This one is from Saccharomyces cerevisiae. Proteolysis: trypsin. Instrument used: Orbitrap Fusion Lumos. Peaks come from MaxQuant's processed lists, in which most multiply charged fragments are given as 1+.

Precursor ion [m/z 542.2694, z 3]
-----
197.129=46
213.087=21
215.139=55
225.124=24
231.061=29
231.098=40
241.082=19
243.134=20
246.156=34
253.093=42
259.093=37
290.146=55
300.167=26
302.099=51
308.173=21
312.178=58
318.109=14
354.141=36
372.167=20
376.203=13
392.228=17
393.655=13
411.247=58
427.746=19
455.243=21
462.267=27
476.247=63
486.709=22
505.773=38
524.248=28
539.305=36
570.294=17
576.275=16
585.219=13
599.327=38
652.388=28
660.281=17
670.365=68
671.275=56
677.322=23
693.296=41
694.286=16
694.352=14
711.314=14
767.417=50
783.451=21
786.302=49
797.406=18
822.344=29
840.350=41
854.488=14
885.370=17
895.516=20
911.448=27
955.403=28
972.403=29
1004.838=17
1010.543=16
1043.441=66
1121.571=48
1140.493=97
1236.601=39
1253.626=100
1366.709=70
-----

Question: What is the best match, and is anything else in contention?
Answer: EEINEDKDLQVHR
Confidence: 0.99
Alternative assignments: none in contention

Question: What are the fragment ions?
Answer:
231.10,a2
241.08,b2-18
259.09,b2
312.18,y2
411.25,y3
505.77,y8^2
539.31,y4
570.29,y9^2
652.39,y5
767.42,y6
895.52,y7
955.40,b8-18
1010.54,y8
1121.57,y9-18
1236.60,y10-17
1253.63,y10
1366.71,y11

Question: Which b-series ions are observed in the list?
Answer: b2.